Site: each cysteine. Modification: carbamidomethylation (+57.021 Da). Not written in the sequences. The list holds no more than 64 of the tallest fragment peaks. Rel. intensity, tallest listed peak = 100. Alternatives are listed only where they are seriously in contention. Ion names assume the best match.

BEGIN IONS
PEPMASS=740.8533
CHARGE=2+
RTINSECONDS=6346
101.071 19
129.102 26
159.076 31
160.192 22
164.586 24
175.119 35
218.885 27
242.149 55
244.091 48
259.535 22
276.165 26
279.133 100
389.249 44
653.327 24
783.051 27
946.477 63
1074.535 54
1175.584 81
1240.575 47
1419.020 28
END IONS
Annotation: 175.119 (y1 +R) | 276.165 (y2 +T) | 389.249 (y3 +L) | 946.477 (y8) | 1074.535 (y9 +Q) | 1175.584 (y10 +T) | 159.076 (b2 +AS) | 101.071 (immonium Q)
Matches:
* ASM(+15.99)TQEDLAELTR - 0.99
Modifications: oxidation on M3; Elemental formula: C59H101N17O25S; Calculated monoisotopic mass: 1479.6875 Da; Precursor error: +3.1 ppm; Bonds covered: 7 of 12; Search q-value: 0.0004; Protein: Peptidase M16C associated domain-containing protein (LOC112282483, A0A2K1KI97); Location: 591-603; Order not shown by the fragments: A1-S2, E6-E10

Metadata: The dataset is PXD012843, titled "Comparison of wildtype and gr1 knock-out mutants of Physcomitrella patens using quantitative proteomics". The biological source of the sample is Physcomitrium patens. The sample: material: protonema; treatment: high light; time: 1 h; mixed genotypes: wild type background (plastid roGFP2 sensor line) and gr1 knockout. Proteins were cut into peptides with trypsin. Mass spectrometer Q Exactive, fragmentation HCD.